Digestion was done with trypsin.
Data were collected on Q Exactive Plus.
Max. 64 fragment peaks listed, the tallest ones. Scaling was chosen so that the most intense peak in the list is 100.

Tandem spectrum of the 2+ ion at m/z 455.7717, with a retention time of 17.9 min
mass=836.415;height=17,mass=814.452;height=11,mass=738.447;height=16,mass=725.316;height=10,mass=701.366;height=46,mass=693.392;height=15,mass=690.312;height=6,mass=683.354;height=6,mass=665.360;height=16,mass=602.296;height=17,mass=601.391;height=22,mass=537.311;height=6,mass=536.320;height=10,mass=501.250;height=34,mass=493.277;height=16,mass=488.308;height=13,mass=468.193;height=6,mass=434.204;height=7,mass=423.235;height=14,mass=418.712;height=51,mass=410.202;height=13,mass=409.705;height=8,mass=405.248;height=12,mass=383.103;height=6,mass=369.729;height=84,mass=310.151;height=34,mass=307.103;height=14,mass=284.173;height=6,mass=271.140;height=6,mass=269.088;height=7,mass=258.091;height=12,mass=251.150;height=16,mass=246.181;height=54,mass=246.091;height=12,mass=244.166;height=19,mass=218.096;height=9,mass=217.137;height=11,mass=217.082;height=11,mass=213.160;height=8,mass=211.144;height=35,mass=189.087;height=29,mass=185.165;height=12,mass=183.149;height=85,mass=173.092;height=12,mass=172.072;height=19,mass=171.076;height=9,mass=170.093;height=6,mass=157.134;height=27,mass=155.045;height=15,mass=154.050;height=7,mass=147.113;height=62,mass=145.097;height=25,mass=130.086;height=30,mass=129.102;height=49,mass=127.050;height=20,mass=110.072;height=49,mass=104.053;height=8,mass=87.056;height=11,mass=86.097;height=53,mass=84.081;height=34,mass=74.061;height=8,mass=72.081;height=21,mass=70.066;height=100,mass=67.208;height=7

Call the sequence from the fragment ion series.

The precursor ion (m/z 455.7717, charge 2+) has a neutral mass of 909.529 Da.

y ions, from the C-terminus, starting at water plus a proton (19.018):
y1 147.113: +128.095 = K
y2 246.181: +99.068 = V
y4 488.308: +242.127 = possibly E + L/I, or K + N
y5 601.391: +113.083 = L/I
y6 738.447: +137.056 = H
From the end of the y ladder to the whole peptide (MH+): 172.09 = possibly A + T

b-ion series, N-terminus onward, starting at 1.007 (a proton):
b2 173.092: +172.085 = possibly A + T
b3 310.151: +137.059 = H
b4 423.235: +113.084 = L/I
b5 536.320: +113.085 = L/I
b6 665.360: +129.040 = E
Last b ion to whole peptide (MH+, less water): 227.17 = possibly K + V

That gives [gap 172.085]HLLEVK; these steps do not settle the rest. Mass does not tell L from I, so L stands for either.

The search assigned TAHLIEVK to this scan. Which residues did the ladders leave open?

172.085 Da is TA, whose residues add up to 172.085.
The peptide's calculated mass is 909.528 Da.

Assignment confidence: 99%
Assigned peaks: 72.081 V immonium, 74.061 a_1, 84.081 K-NH3 immonium, 86.097 L/I immonium, 110.072 H immonium, 129.102 y_1-H2O, 130.086 y_1-NH3, 145.097 a_2, 147.113 y_1, 173.092 b_2, 246.181 y_2, 310.151 b_3, 369.729 y_6^2, 405.248 y_7^2, 423.235 b_4, 488.308 y_4, 493.277 internal HLIE, 536.320 b_5, 601.391 y_5, 665.360 b_6, 738.447 y_6